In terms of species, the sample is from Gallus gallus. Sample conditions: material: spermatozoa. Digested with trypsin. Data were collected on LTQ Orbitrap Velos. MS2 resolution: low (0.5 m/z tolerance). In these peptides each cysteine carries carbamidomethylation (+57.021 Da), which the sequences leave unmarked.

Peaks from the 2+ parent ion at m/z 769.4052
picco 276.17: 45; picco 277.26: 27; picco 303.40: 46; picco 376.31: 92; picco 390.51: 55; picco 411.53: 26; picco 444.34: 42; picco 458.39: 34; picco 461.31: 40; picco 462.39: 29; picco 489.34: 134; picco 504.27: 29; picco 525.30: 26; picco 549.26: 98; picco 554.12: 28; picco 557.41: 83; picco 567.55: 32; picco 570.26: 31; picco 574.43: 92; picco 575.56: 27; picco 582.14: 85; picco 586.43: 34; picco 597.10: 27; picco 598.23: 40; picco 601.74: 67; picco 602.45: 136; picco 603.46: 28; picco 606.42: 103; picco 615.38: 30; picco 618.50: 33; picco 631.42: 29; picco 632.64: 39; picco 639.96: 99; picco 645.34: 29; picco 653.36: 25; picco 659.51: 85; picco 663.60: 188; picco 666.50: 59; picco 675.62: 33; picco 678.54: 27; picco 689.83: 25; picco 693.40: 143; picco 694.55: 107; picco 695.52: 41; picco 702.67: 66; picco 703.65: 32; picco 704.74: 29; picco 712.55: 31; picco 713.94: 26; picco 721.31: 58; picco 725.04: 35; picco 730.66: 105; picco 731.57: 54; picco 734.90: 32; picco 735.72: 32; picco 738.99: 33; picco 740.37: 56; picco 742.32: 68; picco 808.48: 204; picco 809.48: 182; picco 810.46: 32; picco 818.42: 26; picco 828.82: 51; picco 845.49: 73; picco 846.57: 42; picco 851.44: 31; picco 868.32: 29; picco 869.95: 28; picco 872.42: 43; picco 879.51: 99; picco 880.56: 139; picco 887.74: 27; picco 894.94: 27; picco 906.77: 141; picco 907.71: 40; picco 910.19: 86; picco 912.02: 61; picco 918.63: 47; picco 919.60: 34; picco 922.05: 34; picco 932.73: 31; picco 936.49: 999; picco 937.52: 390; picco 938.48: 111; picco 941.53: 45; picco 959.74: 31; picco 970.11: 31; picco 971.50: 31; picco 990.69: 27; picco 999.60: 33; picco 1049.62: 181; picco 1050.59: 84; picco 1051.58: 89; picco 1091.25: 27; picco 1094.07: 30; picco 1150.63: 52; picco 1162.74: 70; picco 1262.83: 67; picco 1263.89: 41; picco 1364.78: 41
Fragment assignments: y2 at 276.17, y4 at 549.26, y5 at 606.42, y6 at 693.40, y7 at 808.48, y8 at 879.51, y9 at 936.49, y10 at 1049.62, y11 at 1162.74, y11^2 at 582.14, y12^2 at 663.60, b3 at 376.31, b4 at 489.34, b5 at 602.45, b6 at 659.51, b7 at 730.66, b8 at 845.49, b9 at 932.73, b12 at 1262.83, b7-H2O at 712.55, b10-H2O at 971.50, a4 at 461.31, a5 at 574.43, a6 at 631.42, b5+i at 603.46, b7+i at 731.57, b8+i at 846.57, y9+i at 937.52, y10+i at 1050.59, b12+i at 1263.89
Plausible peptides: {"VLYLLGADSGCITR": "very strong, 99%"}
Modified residues: only the fixed ones
Chemical formula: C67H112N18O21S
Calculated monoisotopic mass: 1536.7970 Da
Explained intensity: 54%
Bond coverage: 10 of 13
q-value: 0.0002
Organism: Gallus gallus
Neutral mass: 1536.796 Da